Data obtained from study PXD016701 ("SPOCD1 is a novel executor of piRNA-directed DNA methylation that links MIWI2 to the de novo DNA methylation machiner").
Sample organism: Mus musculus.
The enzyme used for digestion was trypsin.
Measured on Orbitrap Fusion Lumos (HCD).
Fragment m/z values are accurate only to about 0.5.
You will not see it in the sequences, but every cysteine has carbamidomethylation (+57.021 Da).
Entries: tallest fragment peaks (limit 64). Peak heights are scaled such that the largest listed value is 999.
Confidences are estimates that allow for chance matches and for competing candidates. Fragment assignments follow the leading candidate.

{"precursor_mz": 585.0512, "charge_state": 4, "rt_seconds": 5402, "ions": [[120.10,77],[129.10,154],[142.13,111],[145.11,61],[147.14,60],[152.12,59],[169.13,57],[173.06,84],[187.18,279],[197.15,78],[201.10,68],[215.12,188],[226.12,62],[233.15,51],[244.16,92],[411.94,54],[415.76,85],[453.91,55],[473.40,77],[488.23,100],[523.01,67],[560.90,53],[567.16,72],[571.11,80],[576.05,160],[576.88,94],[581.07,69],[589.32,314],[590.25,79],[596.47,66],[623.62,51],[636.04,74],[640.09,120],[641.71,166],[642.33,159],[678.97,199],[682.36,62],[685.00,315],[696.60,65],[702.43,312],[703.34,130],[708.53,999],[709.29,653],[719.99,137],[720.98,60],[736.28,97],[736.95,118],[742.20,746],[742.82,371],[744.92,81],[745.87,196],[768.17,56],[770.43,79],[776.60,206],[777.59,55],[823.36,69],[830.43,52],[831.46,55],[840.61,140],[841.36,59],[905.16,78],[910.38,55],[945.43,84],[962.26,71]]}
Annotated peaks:
y2++ +NR 145.11
y4 +AQ 488.23
y5 +T 589.32
y6 +L 702.43
y7 +K 830.43
y7++ 415.76
y8 +D 945.43
y8++ 473.40
y10++ +FV 596.47
y11++ +S 640.09
y12++ +C 719.99
y13++ +L 776.60
y14++ +K 840.61
y15++ +E 905.16
y16++ +N 962.26
y17+++ +E 685.00
y18+++ +A 708.53
y19+++ +T 742.20
b2 +LT 215.12
b2-H2O 197.15
a2 187.18
immonium F 120.10
y5 isotope 590.25
y6 isotope 703.34
Interpretation: LTAENEKLCSFVDKLTAQNR
Conf.: confident, 99%
Other possibilities: -
Mods: only the fixed ones
Chemical formula: C99H165N29O34S
Error: -1.6 ppm
Share of listed intensity explained: 53%
Bonds covered: 16 of 19
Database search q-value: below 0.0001
Protein match: Serine/threonine-protein kinase MRCK beta (Cdc42bpb, Q7TT50)
Location: 776-795
Taxon: Mus musculus
Measured neutral mass: 2336.176 Da